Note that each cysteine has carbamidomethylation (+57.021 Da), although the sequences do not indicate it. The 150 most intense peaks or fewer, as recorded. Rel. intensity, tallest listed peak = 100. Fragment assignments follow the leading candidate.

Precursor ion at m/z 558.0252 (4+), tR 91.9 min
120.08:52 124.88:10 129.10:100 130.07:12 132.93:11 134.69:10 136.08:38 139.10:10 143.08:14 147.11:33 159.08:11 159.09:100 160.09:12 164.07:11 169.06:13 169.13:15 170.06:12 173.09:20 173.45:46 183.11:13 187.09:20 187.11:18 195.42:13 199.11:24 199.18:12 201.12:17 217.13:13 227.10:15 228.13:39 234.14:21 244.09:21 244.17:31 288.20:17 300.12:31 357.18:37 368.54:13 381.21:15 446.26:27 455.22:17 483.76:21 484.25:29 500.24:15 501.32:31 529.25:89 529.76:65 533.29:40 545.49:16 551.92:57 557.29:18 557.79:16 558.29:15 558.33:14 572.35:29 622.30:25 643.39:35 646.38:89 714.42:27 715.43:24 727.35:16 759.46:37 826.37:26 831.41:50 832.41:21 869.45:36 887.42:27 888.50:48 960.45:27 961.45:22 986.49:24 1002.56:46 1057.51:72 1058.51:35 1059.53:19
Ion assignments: y1 +K 147.11, y2 +S 234.14, y3 +F 381.21, y7 831.41, y8 +E 960.45, y9 +P 1057.51, y9++ 529.25, y10++ +W 622.30, b8 887.42, b9 +V 986.49, y1-H2O 129.10, y12-NH3++ 727.35, internal PSD 300.12, immonium F 120.08, immonium W 159.09, immonium W isotope 160.09, y7 isotope 832.41, y8 isotope 961.45, y9 isotope 1058.51
ID: MKPSDLSQVWPEANQHFSK
Conf.: 90%
PTMs: none
Calculated monoisotopic mass: 2228.0684 Da
Error: +1.5 ppm
Matched intensity: 37%
Bond coverage: 8 of 18
Species: Homo sapiens
Neutral mass: 2228.072 Da
Residues whose order the peaks leave open: M1-Q8, A13-H16

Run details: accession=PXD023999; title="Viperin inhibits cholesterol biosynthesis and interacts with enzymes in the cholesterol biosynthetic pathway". Sample source (organism): Homo sapiens. Conditions of this sample: strain: HEK293T; material: cells; genotype: 3x-FLAG empty vector; treatment: anti-FLAG pull-down; extract: anti-FLAG immunoprecipitation. The protease used was trypsin. Spectra were recorded on Orbitrap Fusion using HCD fragmentation.